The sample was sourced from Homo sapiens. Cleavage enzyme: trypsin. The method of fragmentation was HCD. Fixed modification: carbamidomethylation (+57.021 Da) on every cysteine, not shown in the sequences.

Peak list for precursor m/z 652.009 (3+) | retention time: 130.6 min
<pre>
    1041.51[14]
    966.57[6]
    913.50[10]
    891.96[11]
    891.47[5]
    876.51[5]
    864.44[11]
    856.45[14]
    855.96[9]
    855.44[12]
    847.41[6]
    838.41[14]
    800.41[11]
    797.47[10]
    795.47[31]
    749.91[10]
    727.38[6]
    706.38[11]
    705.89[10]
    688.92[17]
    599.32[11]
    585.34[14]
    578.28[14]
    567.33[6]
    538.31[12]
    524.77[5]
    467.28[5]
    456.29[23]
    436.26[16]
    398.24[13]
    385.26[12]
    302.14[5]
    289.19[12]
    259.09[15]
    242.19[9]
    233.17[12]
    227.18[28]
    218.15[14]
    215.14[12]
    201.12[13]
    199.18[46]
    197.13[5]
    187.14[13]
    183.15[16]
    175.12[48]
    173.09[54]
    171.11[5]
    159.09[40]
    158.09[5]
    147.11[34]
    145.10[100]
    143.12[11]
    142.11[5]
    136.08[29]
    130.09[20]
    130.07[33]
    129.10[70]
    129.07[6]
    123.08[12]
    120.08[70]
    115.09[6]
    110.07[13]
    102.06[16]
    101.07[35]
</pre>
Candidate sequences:
1) TAEEIKQIWQQYFAAK (confidence 99%)
Modifications: none | Calculated mass: 1952.9996 Da | Explained intensity: 55% | Cleavages seen: 12 of 15 | Source protein: ATP synthase mitochondrial F1 complex assembly factor 1 (ATPAF1, Q5TC12) | Protein positions: 157-172 | Neutral mass: 1953.005 Da | Residues the ladder does not order: T1-A2, E4-I5, K6-Q7
Annotated peaks: 145.10 (y3^2), 120.08 (imm. F), 129.10 (y1-H2O), 173.09 (b2), 159.09 (imm. W), 101.07 (imm. Q), 147.11 (y1), 136.08 (imm. Y), 130.09 (y1-NH3), 102.06 (imm. E), 436.26 (y4), 259.09 (int EE), 218.15 (y2), 1041.51 (y8), 838.41 (y7-NH3), 201.12 (y2-NH3), 289.19 (y3), 855.44 (y7), 599.32 (y5), 800.41 (b7), 913.50 (b8), 705.89 (y11^2), 242.19 (int IK), 727.38 (y6), 891.47 (y14^2), 302.14 (b3)